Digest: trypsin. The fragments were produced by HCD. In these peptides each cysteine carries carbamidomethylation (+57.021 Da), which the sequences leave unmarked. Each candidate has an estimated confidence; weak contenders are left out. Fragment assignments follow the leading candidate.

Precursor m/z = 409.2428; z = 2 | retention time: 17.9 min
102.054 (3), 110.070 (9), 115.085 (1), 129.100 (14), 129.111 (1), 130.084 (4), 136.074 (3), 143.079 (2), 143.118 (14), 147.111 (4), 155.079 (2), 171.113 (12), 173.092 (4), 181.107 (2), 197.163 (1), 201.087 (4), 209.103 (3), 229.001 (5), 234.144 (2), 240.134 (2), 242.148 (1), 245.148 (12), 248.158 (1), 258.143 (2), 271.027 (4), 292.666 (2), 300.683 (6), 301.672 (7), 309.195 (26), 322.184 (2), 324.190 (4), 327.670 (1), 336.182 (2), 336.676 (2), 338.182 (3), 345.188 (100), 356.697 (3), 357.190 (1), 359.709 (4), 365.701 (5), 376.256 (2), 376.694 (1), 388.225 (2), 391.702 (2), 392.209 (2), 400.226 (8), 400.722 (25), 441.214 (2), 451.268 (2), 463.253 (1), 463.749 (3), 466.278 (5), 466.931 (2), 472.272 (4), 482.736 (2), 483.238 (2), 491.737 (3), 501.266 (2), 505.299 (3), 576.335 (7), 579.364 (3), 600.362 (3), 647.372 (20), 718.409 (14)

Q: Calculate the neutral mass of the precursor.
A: 816.471 Da, obtained as 2 × (m/z − 1.00728).

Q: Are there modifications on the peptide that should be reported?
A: No.

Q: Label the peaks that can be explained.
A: 147.111: y1+ +K, 248.158: y2+ +T, 376.256: y3+ +K, 505.299: y4+ +E, 576.335: y5+ +A, 647.372: y6+ +A, 324.190: y6++, 718.409: y7+ +A, 359.709: y7++, 171.113: b2+ +VA, 242.148: b3+ +A, 130.084: y1-NH3+, 143.118: a2+, 102.054: imm E

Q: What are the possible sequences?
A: VAAAEKTK (confident, 99%)

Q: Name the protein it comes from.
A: Alpha-synuclein (SNCA, P37840), residues 16 to 23; the same sequence is also encoded elsewhere (other genes: 1).

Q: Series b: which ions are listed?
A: b2 and b3.